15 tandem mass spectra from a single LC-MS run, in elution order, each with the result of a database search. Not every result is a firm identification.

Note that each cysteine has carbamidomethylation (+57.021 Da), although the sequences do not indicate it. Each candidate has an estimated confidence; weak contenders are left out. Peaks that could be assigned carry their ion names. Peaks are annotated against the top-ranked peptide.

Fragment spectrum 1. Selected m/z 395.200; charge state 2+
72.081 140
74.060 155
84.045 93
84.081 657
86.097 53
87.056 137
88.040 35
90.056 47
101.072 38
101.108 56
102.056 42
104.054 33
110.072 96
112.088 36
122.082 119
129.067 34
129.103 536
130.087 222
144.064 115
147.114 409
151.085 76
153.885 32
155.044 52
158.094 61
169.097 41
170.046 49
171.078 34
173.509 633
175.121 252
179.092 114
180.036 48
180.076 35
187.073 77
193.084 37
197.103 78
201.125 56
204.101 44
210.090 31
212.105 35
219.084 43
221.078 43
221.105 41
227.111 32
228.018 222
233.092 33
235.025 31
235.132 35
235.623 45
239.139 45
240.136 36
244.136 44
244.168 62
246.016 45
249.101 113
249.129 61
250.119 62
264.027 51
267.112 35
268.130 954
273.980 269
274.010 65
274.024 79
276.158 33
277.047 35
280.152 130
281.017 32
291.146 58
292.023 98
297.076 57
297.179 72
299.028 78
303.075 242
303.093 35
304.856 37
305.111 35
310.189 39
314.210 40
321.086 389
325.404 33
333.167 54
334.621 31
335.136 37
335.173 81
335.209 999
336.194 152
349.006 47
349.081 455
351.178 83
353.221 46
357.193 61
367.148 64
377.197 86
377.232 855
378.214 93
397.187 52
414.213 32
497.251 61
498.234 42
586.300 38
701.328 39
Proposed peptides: unknown

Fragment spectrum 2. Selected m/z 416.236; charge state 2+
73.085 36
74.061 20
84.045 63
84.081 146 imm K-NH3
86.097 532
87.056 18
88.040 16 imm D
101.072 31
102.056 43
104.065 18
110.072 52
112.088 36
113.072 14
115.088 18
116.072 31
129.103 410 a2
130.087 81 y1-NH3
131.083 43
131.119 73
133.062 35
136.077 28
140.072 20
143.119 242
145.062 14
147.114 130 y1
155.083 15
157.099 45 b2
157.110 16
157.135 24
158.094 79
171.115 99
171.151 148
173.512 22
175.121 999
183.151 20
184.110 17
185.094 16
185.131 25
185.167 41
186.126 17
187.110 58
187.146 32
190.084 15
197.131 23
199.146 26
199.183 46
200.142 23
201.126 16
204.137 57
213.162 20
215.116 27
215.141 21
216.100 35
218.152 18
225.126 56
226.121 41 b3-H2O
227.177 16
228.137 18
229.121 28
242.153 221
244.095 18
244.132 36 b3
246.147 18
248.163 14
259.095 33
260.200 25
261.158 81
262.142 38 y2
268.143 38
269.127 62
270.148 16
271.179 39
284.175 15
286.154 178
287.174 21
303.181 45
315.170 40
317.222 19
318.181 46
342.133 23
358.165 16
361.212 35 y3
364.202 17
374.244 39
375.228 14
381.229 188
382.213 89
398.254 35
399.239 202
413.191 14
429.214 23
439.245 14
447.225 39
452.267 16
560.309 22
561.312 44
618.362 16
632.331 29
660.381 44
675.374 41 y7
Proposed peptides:
  GVSGAVVDK (confidence 50%)

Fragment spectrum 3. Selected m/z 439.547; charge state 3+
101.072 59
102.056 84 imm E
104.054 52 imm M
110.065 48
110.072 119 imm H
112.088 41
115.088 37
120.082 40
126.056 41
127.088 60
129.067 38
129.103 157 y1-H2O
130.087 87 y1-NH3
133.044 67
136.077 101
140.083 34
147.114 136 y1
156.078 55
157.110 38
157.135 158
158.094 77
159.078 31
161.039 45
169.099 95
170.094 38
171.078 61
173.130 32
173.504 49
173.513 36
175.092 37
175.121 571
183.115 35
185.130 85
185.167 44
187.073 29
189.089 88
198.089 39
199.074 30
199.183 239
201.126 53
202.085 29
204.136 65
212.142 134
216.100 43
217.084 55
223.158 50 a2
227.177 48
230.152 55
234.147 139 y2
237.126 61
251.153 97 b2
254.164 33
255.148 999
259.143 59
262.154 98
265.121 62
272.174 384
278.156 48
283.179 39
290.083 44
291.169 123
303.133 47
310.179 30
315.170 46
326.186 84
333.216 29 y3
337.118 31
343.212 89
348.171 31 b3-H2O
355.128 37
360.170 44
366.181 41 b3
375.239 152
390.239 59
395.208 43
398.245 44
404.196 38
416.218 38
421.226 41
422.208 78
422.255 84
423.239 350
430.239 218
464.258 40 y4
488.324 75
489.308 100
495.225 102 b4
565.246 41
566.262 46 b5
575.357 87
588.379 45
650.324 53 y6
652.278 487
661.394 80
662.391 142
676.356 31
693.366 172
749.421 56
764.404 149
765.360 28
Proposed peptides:
  HLDEATGEMVSK (confidence 90%)
Mods: none
Elemental formula: C54H89N15O21S
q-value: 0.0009
Protein match: Lysine--tRNA ligase, cytoplasmic (KRS1, P15180)
Organism: Saccharomyces cerevisiae

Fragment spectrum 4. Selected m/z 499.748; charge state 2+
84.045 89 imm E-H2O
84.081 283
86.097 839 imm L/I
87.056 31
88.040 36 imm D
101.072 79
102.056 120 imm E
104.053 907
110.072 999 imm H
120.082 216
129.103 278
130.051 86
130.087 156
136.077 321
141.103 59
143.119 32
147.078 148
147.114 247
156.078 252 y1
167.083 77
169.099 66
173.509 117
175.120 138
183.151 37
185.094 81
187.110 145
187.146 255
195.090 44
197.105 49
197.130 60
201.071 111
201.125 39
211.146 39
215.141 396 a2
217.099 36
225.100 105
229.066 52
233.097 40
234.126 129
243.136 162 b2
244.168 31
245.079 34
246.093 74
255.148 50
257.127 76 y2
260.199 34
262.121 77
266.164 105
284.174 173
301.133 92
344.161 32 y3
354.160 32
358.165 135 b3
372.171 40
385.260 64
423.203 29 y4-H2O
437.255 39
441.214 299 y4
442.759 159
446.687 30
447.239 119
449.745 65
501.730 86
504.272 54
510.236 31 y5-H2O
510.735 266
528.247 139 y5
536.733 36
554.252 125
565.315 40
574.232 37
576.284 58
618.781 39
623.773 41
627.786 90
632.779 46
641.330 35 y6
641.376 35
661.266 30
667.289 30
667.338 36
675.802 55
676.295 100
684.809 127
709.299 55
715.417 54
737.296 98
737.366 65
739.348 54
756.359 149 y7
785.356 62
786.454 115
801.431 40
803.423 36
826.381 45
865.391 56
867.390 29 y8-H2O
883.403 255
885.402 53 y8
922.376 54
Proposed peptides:
  LEDLSPSTH (confidence 99%)
Mods: none
Elemental formula: C42H67N11O17
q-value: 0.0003

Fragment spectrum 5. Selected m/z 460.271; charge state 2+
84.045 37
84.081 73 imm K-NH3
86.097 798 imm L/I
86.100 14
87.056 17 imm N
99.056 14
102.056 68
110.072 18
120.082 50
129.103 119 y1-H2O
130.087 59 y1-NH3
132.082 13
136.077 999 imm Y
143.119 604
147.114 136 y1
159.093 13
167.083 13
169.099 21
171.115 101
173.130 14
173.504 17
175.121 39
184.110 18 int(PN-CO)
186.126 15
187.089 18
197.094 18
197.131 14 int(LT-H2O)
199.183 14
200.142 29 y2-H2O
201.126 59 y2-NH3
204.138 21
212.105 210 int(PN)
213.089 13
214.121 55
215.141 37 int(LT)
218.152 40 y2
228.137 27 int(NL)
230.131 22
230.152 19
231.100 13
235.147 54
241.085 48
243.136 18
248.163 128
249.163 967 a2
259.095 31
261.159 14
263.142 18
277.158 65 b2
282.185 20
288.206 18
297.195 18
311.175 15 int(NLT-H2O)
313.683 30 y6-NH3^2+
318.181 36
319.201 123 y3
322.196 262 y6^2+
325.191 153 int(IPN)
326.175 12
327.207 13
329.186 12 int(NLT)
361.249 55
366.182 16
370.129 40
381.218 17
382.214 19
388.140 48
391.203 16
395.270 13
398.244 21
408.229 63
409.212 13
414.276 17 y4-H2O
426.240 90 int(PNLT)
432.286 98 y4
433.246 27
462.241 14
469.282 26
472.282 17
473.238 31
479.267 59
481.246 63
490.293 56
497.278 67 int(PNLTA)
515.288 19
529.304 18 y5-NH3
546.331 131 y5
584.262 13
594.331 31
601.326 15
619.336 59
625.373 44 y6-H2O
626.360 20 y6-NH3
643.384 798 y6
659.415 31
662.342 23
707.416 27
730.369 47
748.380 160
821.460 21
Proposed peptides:
  YIPNLTAK (confidence 99%)
Mods: none
Elemental formula: C43H70N10O12
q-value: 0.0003
Protein match: Fatty acid synthase subunit beta (FAS1, P07149)
Organism: Saccharomyces cerevisiae

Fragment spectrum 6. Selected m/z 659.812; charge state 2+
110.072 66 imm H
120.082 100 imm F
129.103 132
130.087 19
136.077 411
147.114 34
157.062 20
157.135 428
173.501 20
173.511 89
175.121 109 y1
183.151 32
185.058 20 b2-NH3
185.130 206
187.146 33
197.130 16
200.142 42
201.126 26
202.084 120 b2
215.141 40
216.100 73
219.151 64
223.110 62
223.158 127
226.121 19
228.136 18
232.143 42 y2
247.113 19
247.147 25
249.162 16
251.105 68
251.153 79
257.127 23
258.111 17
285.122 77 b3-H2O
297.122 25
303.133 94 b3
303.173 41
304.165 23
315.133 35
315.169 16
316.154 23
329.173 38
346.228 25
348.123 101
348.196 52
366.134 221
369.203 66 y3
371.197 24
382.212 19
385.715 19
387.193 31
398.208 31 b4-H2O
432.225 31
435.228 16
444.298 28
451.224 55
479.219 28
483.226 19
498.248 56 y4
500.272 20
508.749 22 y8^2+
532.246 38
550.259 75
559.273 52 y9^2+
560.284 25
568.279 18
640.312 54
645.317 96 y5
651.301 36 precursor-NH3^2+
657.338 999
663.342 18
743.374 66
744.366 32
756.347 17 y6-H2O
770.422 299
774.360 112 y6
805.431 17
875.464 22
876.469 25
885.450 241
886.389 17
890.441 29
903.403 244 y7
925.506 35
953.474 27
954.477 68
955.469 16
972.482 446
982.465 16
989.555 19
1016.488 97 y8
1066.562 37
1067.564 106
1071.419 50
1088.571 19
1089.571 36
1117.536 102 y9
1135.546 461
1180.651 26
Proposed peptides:
  SNTLEEFEHGR (confidence 99%)
Mods: none
Elemental formula: C55H83N17O21
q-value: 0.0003
Protein match: Fatty acid synthase subunit alpha (FAS2, P19097)
Organism: Saccharomyces cerevisiae

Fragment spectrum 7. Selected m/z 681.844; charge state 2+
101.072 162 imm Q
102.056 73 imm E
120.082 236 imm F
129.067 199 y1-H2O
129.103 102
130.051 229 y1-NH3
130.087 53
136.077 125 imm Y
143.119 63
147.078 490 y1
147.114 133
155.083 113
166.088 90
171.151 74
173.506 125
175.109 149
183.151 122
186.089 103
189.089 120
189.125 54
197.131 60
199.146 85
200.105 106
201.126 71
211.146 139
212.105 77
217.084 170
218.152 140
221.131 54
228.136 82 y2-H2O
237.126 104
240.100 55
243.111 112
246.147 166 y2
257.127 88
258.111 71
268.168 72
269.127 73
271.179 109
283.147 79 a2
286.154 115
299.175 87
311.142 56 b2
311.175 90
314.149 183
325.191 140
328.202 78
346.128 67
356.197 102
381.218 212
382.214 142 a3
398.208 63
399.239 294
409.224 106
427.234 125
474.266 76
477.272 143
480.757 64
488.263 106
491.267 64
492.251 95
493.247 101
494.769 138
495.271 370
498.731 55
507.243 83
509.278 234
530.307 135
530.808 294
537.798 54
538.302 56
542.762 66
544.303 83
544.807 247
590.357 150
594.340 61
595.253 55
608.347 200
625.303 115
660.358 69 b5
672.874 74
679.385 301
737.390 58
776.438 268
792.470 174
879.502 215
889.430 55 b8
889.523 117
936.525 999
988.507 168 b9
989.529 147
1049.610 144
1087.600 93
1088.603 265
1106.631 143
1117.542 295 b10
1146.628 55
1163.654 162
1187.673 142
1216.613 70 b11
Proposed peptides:
  FYVLHGDGVEVQ (confidence 85%)
Mods: none
Elemental formula: C63H91N15O19
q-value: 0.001
Protein match: Lysine--tRNA ligase, cytoplasmic (KRS1, P15180)
Organism: Saccharomyces cerevisiae

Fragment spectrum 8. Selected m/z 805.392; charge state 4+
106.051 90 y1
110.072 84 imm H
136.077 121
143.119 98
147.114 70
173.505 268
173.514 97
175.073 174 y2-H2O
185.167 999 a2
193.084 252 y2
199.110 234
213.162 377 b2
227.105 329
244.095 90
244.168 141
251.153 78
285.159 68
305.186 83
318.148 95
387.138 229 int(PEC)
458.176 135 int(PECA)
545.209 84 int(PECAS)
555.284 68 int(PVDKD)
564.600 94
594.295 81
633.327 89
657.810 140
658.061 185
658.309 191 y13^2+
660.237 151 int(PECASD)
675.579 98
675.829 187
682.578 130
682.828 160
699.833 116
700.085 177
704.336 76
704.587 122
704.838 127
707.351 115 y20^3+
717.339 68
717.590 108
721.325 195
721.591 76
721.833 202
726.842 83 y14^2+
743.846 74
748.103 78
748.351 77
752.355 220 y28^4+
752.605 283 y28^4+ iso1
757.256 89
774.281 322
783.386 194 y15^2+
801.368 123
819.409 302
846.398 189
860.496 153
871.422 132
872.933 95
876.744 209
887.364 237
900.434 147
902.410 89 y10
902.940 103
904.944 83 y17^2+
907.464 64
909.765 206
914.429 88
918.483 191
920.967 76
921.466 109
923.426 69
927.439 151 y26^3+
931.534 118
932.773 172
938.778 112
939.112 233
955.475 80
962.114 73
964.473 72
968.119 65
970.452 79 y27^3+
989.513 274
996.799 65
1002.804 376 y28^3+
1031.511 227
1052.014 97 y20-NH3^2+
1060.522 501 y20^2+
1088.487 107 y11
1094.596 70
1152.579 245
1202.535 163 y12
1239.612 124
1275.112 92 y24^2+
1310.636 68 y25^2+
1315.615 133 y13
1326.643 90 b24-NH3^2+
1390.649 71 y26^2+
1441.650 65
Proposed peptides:
  VLPECASDNLPVDKDIHINWTGHGGNVSSS (confidence 99%)
Mods: only the fixed ones
Elemental formula: C137H212N40O48S
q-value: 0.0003
Protein match: 6-phosphogluconate dehydrogenase, decarboxylating 1 (GND1, P38720)
Organism: Saccharomyces cerevisiae

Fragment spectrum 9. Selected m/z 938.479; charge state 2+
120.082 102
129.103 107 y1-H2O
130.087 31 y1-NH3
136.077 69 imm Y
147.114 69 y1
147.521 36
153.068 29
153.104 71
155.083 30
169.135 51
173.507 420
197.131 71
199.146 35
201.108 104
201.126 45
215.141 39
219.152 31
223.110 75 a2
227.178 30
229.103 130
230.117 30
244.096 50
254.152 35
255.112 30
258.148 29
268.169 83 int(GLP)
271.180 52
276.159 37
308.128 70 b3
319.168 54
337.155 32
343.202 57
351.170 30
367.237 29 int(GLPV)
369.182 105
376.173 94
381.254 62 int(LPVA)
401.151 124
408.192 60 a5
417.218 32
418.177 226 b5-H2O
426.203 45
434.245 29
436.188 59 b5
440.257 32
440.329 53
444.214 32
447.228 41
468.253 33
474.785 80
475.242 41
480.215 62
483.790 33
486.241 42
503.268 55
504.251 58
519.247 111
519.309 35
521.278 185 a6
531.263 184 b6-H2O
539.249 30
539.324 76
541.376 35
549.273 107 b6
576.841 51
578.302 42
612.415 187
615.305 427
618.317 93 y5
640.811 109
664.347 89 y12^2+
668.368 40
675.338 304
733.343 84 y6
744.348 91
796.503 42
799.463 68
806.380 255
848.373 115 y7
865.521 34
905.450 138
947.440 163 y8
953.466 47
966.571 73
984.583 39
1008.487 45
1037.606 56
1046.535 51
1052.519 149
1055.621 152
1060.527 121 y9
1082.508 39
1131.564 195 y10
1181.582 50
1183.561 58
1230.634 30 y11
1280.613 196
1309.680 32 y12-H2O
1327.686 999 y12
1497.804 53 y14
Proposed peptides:
  SYGAGLPVAIVDDQDEVK (confidence 98%)
Mods: none
Elemental formula: C82H130N20O30
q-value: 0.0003
Protein match: Protein YGP1 (YGP1, P38616)
Organism: Saccharomyces cerevisiae

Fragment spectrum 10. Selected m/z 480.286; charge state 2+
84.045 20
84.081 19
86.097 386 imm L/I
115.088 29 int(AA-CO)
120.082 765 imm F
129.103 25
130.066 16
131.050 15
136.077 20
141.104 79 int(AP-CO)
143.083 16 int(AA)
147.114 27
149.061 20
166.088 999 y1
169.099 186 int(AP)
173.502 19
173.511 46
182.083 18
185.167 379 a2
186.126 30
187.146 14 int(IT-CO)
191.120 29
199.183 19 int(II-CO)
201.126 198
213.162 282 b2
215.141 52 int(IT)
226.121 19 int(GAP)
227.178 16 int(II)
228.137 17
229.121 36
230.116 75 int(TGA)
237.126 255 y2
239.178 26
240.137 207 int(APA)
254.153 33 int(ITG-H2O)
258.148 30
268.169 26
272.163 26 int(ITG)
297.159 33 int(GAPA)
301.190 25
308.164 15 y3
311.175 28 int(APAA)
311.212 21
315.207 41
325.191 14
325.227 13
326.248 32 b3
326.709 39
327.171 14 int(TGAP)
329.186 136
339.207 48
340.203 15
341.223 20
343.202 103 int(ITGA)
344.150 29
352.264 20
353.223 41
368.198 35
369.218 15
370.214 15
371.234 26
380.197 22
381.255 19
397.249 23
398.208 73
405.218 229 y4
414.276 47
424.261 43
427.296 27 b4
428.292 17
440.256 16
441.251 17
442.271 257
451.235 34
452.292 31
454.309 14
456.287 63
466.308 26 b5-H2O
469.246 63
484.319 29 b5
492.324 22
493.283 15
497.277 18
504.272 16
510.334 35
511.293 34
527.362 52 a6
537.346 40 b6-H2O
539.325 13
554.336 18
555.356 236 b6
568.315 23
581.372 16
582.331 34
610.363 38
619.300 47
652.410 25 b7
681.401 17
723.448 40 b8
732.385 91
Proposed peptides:
  VIITGAPAAF (confidence 99%)
Mods: none
Elemental formula: C46H74N10O12
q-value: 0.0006
Protein match: Peroxiredoxin AHP1 (AHP1, P38013)
Organism: Saccharomyces cerevisiae

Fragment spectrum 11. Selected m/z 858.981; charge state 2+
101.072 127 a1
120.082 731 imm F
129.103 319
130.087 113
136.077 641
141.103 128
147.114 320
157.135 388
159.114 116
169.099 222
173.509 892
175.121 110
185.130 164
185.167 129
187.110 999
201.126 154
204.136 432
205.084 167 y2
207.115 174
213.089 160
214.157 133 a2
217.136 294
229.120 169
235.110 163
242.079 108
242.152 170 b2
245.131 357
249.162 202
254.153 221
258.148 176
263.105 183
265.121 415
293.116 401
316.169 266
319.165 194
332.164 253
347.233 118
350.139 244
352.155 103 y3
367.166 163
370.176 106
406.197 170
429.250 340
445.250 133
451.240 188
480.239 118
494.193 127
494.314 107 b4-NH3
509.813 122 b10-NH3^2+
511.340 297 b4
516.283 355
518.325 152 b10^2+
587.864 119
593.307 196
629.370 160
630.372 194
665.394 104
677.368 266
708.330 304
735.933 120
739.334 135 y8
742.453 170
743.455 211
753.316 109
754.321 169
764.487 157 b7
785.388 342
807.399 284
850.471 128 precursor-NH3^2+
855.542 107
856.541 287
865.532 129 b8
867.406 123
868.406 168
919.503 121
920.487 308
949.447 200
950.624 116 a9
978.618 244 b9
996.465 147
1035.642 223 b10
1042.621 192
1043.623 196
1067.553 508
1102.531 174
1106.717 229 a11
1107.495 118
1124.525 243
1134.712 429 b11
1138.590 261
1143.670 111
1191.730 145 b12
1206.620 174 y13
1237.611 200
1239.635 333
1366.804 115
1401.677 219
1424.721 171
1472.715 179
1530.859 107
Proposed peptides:
  QLLRPGVTLGVGSSFDA (confidence 85%)
Mods: none
Elemental formula: C76H125N21O24
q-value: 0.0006
Protein match: Non-selective voltage-gated ion channel 1 (POR1, P04840)
Organism: Saccharomyces cerevisiae

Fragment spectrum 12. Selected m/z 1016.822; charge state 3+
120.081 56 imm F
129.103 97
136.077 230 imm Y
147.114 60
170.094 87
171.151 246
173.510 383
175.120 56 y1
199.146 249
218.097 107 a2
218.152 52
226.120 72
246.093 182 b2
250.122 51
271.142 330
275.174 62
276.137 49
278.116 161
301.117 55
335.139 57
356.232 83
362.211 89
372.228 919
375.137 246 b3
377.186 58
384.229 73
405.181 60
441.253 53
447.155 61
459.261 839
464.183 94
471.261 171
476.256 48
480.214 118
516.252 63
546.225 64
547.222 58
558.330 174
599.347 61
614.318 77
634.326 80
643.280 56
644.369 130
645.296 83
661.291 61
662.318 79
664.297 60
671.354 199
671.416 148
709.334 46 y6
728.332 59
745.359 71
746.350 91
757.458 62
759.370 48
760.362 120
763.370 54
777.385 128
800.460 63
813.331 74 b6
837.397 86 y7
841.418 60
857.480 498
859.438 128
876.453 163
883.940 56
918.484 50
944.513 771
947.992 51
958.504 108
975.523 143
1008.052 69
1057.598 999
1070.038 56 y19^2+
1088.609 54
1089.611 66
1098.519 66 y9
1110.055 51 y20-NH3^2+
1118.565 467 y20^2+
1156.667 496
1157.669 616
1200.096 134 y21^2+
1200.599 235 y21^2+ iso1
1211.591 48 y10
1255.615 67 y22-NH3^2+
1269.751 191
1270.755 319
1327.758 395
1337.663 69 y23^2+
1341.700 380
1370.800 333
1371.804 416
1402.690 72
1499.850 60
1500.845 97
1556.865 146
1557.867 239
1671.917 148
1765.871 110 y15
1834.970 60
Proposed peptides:
  NMEFQYPGTSKPQITDINFQCSLSSR (confidence 90%)
Mods: only the fixed ones
Elemental formula: C131H202N36O44S2
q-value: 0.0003
Protein match: Elongation factor 3A (YEF3, P16521)
Organism: Saccharomyces cerevisiae

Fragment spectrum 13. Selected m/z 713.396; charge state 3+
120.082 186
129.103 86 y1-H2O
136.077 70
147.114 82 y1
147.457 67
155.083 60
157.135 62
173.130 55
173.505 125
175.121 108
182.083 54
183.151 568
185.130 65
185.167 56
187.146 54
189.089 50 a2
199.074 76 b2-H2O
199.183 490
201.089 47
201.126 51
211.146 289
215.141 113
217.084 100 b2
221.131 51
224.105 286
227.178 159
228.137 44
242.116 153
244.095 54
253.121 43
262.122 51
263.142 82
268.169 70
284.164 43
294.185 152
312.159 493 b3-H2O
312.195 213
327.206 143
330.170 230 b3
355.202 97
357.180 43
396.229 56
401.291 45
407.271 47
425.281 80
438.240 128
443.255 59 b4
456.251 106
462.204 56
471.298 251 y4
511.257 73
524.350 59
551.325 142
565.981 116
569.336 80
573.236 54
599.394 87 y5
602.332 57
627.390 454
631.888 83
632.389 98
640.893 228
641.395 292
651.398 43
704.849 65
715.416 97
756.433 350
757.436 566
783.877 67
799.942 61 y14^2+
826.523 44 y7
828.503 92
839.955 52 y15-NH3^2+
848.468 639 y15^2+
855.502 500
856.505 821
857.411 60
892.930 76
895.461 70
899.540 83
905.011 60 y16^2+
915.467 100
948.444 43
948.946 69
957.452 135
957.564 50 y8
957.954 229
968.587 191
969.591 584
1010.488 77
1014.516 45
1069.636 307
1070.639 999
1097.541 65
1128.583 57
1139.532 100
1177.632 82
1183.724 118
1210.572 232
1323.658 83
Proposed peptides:
  DTLLPGLQDEVMNIKPVQK (confidence 99%)
Mods: none
Elemental formula: C94H160N24O30S
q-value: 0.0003
Protein match: Small ribosomal subunit protein uS5 (RPS2, P25443)
Organism: Saccharomyces cerevisiae

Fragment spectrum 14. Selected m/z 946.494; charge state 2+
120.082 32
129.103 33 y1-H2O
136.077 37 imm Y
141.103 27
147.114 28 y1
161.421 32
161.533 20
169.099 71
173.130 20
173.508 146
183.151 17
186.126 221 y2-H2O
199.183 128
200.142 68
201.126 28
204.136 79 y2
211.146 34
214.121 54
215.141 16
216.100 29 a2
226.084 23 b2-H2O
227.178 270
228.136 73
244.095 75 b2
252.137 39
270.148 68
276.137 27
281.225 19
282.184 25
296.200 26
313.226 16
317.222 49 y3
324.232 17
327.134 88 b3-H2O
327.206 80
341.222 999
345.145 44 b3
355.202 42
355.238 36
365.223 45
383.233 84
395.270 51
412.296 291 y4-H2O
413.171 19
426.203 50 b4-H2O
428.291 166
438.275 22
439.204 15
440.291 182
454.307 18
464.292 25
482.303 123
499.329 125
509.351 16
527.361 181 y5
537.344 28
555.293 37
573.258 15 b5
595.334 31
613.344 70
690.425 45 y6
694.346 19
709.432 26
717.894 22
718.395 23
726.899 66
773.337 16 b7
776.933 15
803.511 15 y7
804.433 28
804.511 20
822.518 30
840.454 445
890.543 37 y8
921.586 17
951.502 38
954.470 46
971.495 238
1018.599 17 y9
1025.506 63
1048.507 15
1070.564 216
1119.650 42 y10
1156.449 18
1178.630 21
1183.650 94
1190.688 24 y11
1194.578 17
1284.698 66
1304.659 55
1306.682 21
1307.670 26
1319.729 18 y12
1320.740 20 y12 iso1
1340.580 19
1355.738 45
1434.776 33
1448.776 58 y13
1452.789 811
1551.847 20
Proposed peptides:
  NETVEEATQSLYPLIGK (confidence 90%)
Mods: none
Elemental formula: C83H134N20O30
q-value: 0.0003
Protein match: Ketol-acid reductoisomerase, mitochondrial (ILV5, P06168)
Organism: Saccharomyces cerevisiae

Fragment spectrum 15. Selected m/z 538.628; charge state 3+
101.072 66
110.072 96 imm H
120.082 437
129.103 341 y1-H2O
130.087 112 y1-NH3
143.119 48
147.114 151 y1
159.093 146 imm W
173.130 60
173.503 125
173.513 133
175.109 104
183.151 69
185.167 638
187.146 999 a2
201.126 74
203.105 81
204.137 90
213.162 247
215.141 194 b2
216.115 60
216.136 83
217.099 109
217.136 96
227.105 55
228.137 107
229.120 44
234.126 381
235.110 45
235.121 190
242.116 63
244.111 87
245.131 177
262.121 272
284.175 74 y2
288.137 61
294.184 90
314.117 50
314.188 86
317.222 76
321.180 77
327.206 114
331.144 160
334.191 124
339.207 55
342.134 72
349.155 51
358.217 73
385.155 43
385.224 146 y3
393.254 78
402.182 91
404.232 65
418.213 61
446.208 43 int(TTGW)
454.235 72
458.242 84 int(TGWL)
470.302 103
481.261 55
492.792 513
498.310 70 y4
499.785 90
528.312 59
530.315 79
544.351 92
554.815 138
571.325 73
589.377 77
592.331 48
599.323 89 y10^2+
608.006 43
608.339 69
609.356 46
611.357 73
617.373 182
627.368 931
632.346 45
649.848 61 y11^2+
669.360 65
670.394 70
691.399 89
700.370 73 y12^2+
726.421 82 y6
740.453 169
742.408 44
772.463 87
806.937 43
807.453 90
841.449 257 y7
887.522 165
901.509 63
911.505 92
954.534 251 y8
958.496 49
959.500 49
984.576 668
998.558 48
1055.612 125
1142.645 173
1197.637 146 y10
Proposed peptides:
  TITTGWLDDLITHK (confidence 99%)
Mods: none
Elemental formula: C73H116N18O23
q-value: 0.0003
Protein match: Acetyl-CoA carboxylase (ACC1, Q00955)
Organism: Saccharomyces cerevisiae

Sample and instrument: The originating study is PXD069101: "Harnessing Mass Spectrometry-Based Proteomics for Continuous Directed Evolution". This one is from Saccharomyces cerevisiae. Sample conditions: method: nano C18 LC, Orbitrap Fusion DDA, label-free. The enzyme used for digestion was trypsin. Fragmentation: HCD.